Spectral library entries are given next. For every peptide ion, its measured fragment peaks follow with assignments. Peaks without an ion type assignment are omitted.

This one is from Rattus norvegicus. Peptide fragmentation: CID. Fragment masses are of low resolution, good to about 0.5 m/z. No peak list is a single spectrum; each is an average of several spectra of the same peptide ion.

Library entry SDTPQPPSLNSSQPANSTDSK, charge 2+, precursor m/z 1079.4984
511.10 8 b5-H2O
537.10 5 y5
651.40 5 y6
793.40 4 b8-NH3
801.50 7 y8-H2O
806.50 6 y16-H2O++
810.30 5 b8
815.60 100 y16++
819.40 60 y8
820.30 19 y8 isotope
905.40 4 b9-H2O
923.40 10 b9
928.20 41 y18++
1034.50 11 y10
1035.60 6 y10 isotope
1037.50 7 b10
1124.40 7 b11
1211.40 4 b12
1217.50 10 y12-H2O
1218.40 4 y12-H2O isotope
1235.50 17 y12
1236.70 12 y12 isotope
1321.50 12 b13-H2O
1322.60 19 b13-NH3
1323.70 5 b13-NH3 isotope
1330.70 6 y13-H2O
1339.60 39 b13
1340.60 19 b13 isotope
1507.60 4 b15
1508.60 4 b15 isotope
1621.90 8 b16
1629.90 45 y16
1630.90 37 y16 isotope
1924.90 7 b19
Assignment confidence: 99%

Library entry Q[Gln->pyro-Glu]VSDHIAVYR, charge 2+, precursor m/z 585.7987
321.20 4 y2-NH3
338.20 31 y2
379.90 21 y6++
437.30 28 y3
438.40 5 y3 isotope
480.90 12 y8++
508.30 100 y4
509.40 22 y4 isotope
522.20 18 a5
532.20 3 b5-H2O
550.20 58 b5
551.30 13 b5 isotope
576.70 67 p-H2O++
621.40 43 y5
622.40 11 y5 isotope
635.30 17 a6
645.30 4 b6-H2O
663.30 35 b6
664.30 9 b6 isotope
734.30 26 b7
735.40 9 b7 isotope
758.40 9 y6
833.40 26 b8
834.40 8 b8 isotope
996.40 6 b9
Assignment confidence: 99%

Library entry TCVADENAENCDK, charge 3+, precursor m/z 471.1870
205.10 10 b2
375.10 7 b4
388.20 21 y7-H2O++
402.70 86 b8++
452.80 43 y8-H2O++
461.40 100 y8++
490.20 14 b5
590.20 97 y5-H2O
595.30 51 y11-H2O++
608.30 12 y5
619.30 17 b6
661.30 25 y6-H2O
733.20 44 b7
734.20 8 b7 isotope
804.20 8 b8
Assignment confidence: 99%

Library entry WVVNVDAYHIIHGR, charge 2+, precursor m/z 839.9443
286.10 8 b2
369.20 28 y3
482.30 53 y4
483.30 13 y4 isotope
581.30 17 b5-NH3
590.90 8 y10++
595.30 29 y5
598.20 15 b5
647.90 33 y11++
696.40 9 b6-NH3
697.60 100 y12++
713.30 14 b6
732.50 57 y6
733.50 20 y6 isotope
747.10 14 y13++
830.70 19 p-H2O++
895.50 32 y7
896.50 15 y7 isotope
947.50 9 b8
966.40 63 y8
967.50 29 y8 isotope
1081.50 97 y9
1082.50 38 y9 isotope
1084.50 20 b9
1085.40 11 b9 isotope
1180.60 29 y10
1181.50 18 y10 isotope
1197.50 33 b10
1198.50 23 b10 isotope
1294.60 22 y11
1295.70 16 y11 isotope
1310.60 33 b11
1311.50 17 b11 isotope
1393.60 13 y12
1394.70 11 y12 isotope
1447.50 19 b12
1448.60 12 b12 isotope
Assignment confidence: 99%

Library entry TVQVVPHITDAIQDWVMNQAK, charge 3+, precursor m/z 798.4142
460.30 48 y4
560.40 14 y9++
591.30 64 y5
592.30 20 y5 isotope
638.00 26 b12++
690.40 45 y6
701.90 25 b13++
731.80 51 y19+++
744.40 23 b7-NH3
745.30 15 b7-NH3 isotope
759.60 27 b14++
843.70 19 b15-H2O++
852.60 65 b15++
876.50 30 y7
902.20 88 b16++
934.20 43 y16++
967.40 72 b17++
983.50 26 y17++
991.40 38 y8
992.50 18 y8 isotope
1024.70 54 b18++
1033.30 36 y18++
1088.80 100 b19++
1097.00 53 y19++
1124.20 97 b20++
1274.70 22 b12
Assignment confidence: 99%